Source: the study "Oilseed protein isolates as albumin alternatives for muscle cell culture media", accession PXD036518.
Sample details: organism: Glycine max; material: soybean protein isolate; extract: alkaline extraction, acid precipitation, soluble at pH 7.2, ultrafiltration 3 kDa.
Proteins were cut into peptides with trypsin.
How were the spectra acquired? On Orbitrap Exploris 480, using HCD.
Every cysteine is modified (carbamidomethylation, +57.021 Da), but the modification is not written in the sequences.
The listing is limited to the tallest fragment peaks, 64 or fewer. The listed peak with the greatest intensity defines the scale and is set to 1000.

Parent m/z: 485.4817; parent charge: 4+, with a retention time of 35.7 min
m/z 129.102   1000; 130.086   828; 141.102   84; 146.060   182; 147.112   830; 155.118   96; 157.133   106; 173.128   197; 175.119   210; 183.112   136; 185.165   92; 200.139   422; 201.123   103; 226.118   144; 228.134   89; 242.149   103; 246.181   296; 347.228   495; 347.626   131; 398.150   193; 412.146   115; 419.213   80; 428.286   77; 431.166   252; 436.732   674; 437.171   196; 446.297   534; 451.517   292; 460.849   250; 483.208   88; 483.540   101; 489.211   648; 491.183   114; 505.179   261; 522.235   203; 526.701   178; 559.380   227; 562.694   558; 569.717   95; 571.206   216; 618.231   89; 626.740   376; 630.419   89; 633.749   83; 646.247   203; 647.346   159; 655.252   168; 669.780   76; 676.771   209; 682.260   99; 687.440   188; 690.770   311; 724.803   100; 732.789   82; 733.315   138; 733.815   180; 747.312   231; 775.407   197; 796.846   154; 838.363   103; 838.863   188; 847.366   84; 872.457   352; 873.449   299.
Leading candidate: NLQGENEGEDKGAIVTVK and a calcium ion in place of two protons (+37.947 Da), position not fixed by the fragments [40%]; else other [60%]
Measured neutral mass: 1937.898 Da
Peak labels:
129.102,y1-H2O
130.086,y1-NH3
147.112,y1
173.128,int VT-CO
183.112,int VT-H2O
200.139,a2
201.123,int VT
228.134,b2
242.149,int LQ
246.181,y2
347.228,y3
428.286,y4-H2O
446.297,y4
559.380,y5
618.231,b11-NH3²⁺
626.740,b11²⁺
630.419,y6
646.247,b12-H2O²⁺
655.252,b12²⁺
682.260,b13-NH3²⁺
687.440,y7
690.770,b13²⁺
747.312,b14²⁺
796.846,b15²⁺
838.363,b16-H2O²⁺
838.863,b16-NH3²⁺
847.366,b16²⁺